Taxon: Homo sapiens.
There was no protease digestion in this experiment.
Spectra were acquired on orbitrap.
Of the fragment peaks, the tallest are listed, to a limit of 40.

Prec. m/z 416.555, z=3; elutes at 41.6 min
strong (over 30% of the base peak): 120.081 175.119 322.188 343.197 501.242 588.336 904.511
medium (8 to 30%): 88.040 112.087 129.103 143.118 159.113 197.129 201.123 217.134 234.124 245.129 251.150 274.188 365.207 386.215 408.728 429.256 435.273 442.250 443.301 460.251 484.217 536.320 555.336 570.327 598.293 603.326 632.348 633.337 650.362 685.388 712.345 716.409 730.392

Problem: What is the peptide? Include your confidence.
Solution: RTQDPNTIFR
Posterior probability: 0.99

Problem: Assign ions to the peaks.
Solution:
  501.24 b_4
  120.08 Imm-F
  175.12 y_1
  322.19 y_2
  536.32 y_4
  633.34 y_5-NH3
  386.22 b_3
  435.27 y_3
  632.35 y_5-H2O
  730.39 y_6-NH3
  484.22 b_4-NH3
  650.36 y_5
  712.35 b_6
  365.21 y_6-H2O^2
  88.04 Imm-D
  598.29 b_5
  112.09 Imm-R-NH3

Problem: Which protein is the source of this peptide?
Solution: Ras GTPase-activating protein 3 (RASA3, Q14644), residues 362 to 371.

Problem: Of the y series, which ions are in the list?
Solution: y1, y2, y3, y4 and y5.

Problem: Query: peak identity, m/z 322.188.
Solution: m/z: 322.188 | Ion: y_2 | Description: the last 2 residues (FR), charge 1+